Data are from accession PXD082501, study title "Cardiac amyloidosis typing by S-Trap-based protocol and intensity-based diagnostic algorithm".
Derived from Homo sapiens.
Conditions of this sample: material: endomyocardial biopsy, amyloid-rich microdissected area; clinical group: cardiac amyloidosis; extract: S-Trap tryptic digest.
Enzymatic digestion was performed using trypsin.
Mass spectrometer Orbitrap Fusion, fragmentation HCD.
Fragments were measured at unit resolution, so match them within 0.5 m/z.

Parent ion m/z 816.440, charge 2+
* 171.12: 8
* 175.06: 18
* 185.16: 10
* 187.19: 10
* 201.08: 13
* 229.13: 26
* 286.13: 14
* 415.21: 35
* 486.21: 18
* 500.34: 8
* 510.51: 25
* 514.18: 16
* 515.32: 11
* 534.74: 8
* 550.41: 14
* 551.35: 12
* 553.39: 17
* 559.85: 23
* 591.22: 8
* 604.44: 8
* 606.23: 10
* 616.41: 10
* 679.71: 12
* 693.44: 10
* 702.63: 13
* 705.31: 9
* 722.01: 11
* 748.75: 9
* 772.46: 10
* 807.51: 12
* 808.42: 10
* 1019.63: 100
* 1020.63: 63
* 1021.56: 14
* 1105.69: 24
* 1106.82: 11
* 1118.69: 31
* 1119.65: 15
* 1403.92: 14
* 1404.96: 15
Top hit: VEEGVVPDKEYVLR (0.99)
Modifications: none
Theoretical neutral mass: 1630.8566 Da
Share of listed intensity explained: 64%
Bonds covered: 6 of 13
Source protein: Titin (TTN, Q8WZ42)
Protein's organism: Homo sapiens
Stretches of unproven order: V1-E2, E3-G4, P7-E10, Y11-L13
Ion assignments:
175.06,y1
201.08,a2
229.13,b2
415.21,b4
486.21,a5
510.51,y8++
514.18,b5
550.41,y4
559.85,y9++
693.44,y12-H2O++ or b7-NH3
702.63,y12++
1019.63,y8
1020.63,y8 isotope
1118.69,y9
1119.65,y9 isotope
1403.92,y12
1404.96,y12 isotope